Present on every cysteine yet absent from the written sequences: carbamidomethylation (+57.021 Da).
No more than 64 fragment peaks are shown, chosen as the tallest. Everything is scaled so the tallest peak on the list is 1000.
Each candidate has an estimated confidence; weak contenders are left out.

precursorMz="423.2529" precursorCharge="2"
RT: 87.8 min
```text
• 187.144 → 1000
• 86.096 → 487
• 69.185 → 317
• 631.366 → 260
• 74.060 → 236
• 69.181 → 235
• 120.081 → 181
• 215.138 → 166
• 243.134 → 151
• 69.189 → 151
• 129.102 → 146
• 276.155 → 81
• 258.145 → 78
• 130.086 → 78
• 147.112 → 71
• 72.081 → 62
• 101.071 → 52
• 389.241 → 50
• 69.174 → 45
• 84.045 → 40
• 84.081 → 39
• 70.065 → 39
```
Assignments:
| m/z | ion |
|---|---|
| 74.060 | a_1 |
| 84.045 | imm(E-H2O) |
| 84.081 | imm(K-NH3) |
| 86.096 | imm(L/I) |
| 129.102 | y_1-H2O |
| 130.086 | y_1-NH3 |
| 147.112 | y_1 |
| 187.144 | a_2 |
| 215.138 | b_2 |
| 243.134 | int(LE) |
| 258.145 | y_2-H2O |
| 276.155 | y_2 |
| 389.241 | y_3 |
| 631.366 | y_5 |
Leading candidate: TLELLEK (75%)
Precursor neutral mass: 844.491 Da

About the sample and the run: In terms of species, the sample is from Caenorhabditis elegans. Conditions of this sample: material: whole animals, neuronal proteins labelled by TurboID; genotype: pkc-1(nj3) loss of function; pan-neuronal TurboID; time: young adult; extract: streptavidin-enriched proteins, total peptides. Digestion: trypsin. Measured on Q Exactive HF (HCD).